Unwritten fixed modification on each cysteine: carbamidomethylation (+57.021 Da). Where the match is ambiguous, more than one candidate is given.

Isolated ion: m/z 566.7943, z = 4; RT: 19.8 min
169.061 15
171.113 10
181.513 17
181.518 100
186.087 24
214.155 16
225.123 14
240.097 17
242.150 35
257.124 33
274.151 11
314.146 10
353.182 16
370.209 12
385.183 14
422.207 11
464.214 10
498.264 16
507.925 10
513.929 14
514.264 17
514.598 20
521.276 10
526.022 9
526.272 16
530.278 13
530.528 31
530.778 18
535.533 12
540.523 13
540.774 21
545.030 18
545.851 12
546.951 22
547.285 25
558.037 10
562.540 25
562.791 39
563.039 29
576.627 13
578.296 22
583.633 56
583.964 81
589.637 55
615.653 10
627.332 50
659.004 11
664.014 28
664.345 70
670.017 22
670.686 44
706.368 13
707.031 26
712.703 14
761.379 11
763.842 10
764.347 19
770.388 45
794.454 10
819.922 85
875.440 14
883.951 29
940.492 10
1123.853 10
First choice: AGQQLQVENRPITNHGVSGMK
Probability: 99%
Modified residues: none | Molecular formula: C94H158N32O31S | Calculated monoisotopic mass: 2263.1491 Da | Explained intensity: 42% | Bond coverage: 10 of 20 | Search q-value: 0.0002 | Protein: Intraflagellar transport protein 74 (IFT74, Q6RCE1) | Location: 103-123 | Species: Chlamydomonas reinhardtii | Order not fixed by the main ion series: A1-G2, E8-R10, P11-H15, S18-K21
Fragment ions:
169.061 15 unknown
171.113 10 unknown
181.513 17 unknown
181.518 100 unknown
186.087 24 unknown
214.155 16 unknown
225.123 14 unknown
240.097 17 b3-NH3
242.150 35 unknown
257.124 33 b3
274.151 11 unknown
314.146 10 int GQQ
353.182 16 unknown
370.209 12 int QQL
385.183 14 b4
422.207 11 y4
464.214 10 unknown
498.264 16 b5
507.925 10 unknown
513.929 14 y14(3+)
514.264 17 y14(3+) 13C
514.598 20 y14(3+) 13C2
521.276 10 y5
526.022 9 unknown
526.272 16 unknown
530.278 13 unknown
530.528 31 unknown
530.778 18 unknown
535.533 12 unknown
540.523 13 unknown
540.774 21 unknown
545.030 18 unknown
545.851 12 unknown
546.951 22 y15(3+)
547.285 25 y15(3+) 13C
558.037 10 unknown
562.540 25 p-NH3(4+)
562.791 39 b10(2+)
563.039 29 unknown
576.627 13 unknown
578.296 22 y6
583.633 56 unknown
583.964 81 unknown
589.637 55 y16(3+)
615.653 10 unknown
627.332 50 y17(3+)
659.004 11 unknown
664.014 28 unknown
664.345 70 unknown
670.017 22 y18(3+)
670.686 44 unknown
706.368 13 unknown
707.031 26 unknown
712.703 14 y19(3+)
761.379 11 y14-H2O(2+)
763.842 10 unknown
764.347 19 unknown
770.388 45 y14(2+)
794.454 10 unknown
819.922 85 y15(2+)
875.440 14 y16-NH3(2+)
883.951 29 y16(2+)
940.492 10 y17(2+)
1123.853 10 unknown

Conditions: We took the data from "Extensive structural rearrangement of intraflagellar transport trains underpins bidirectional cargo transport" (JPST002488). The sample originates from Chlamydomonas reinhardtii. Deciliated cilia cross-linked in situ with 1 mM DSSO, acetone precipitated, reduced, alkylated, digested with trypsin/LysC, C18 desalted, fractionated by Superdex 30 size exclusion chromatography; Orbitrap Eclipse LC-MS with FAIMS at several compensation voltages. Experimental condition: strain: CC-4422 (dhc1b-3, mt+); genotype: dhc1b-3 temperature-sensitive dynein-2 heavy chain mutant; material: cilia; treatment: 34 °C for 10 hours, in situ DSSO cross-linking; medium: Tris-acetate-phosphate (TAP); extract: DSSO cross-linked peptides, size exclusion chromatography fraction; fraction: SEC C4. Digestion of the proteins employed trypsin. The measurements were made on Orbitrap Eclipse.